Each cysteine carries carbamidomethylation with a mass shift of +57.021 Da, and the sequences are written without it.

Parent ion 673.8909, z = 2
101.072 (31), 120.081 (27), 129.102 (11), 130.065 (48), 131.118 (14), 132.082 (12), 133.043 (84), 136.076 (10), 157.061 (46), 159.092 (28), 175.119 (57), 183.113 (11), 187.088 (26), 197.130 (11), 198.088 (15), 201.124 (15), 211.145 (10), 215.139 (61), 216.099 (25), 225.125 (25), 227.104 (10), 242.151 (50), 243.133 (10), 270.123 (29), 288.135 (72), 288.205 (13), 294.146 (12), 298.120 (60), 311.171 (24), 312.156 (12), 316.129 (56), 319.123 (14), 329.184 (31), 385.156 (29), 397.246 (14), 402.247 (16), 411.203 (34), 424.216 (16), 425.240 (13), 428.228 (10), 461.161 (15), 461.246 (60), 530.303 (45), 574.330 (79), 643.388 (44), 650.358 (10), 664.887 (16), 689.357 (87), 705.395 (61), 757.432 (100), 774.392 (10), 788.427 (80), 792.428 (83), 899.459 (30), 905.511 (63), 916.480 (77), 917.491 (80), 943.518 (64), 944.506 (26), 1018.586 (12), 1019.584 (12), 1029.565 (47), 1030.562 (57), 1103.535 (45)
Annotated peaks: 424.216 = y3+ +NYK, 705.395 = y6+ +PAL, 792.428 = y7+ +S, 905.511 = y8+ +L, 216.099 = b2+ +QS, 329.184 = b3+ +L, 129.102 = y1-H2O+, 198.088 = b2-H2O+, 311.171 = b3-H2O+, 312.156 = b3-NH3+, 425.240 = b4-NH3+, 1019.584 = b10-H2O+, 101.072 = a1+, 664.887 = prec-H2O++, 136.076 = imm(Y)
Peptide call: QSLLLSPALNYK
ID confidence: 99%
Formula: C62H103N15O18; Calculated monoisotopic mass: 1345.7606 Da; Mass error: +5.0 ppm; Share of listed intensity explained: 18%; Backbone bonds with an ion: 6 of 11; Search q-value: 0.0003; Protein match: Prickle-like protein 1 (Prickle1, Q3U5C7); Location: 348-359; Residues whose order the peaks leave open: Q1-S2, P7-L9, N10-K12
Likely also present: EICWNLQNIR, charge 2, m/z 673.34; its peaks: 175.119 = y1+, 243.133 = b2+, 288.205 = y2+, 402.247 = y3+, 530.303 = y4+, 643.388 = y5+, 757.432 = y6+, 943.518 = y7+

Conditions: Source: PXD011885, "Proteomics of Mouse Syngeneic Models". This sample is of Mus musculus origin. Recorded for this sample: strain: EL4; tumor type: T cell lymphoma; extract: membrane-enriched fraction. The digestion used trypsin. Mass spectrometer: Q Exactive. Fragmentation method: HCD.